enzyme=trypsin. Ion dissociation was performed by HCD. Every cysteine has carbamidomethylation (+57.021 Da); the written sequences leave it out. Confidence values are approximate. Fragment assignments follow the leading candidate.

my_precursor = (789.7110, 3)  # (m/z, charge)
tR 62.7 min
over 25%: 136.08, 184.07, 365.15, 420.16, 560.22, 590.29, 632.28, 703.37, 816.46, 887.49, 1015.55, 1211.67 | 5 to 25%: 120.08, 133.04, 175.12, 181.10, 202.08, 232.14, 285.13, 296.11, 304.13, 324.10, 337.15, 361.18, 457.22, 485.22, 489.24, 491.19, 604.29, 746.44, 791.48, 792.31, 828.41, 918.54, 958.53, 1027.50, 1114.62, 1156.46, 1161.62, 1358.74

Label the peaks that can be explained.
  175.12 y1 +R
  232.14 y2 +G
  361.18 y3 +E
  181.10 y3++
  489.24 y4 +Q
  590.29 y5 +T
  703.37 y6 +L
  816.46 y7 +L
  887.49 y8 +A
  958.53 y9 +A
  1015.55 y10 +G
  1114.62 y11 +V
  1211.67 y12 +P
  1358.74 y13 +F
  202.08 b2 +(+43.01)-SA
  365.15 b3 +Y
  1156.46 b9
  184.07 b2-H2O
  337.15 a3
  285.13 HF internal
  296.11 YC-CO internal
  324.10 YC internal
  485.22 PYSH internal
  632.28 PYSHF internal
  120.08 immonium F
  133.04 immonium C(cam)
  136.08 immonium Y

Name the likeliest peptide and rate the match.
(+43.01)-SAYCPYSHFPVGAALLTQEGR
Reliability: firm

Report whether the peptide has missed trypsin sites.
There are none.

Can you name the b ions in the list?
b2, b3 and b9.

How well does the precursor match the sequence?
Theory gives m/z 789.7111; the error is then -0.1 ppm.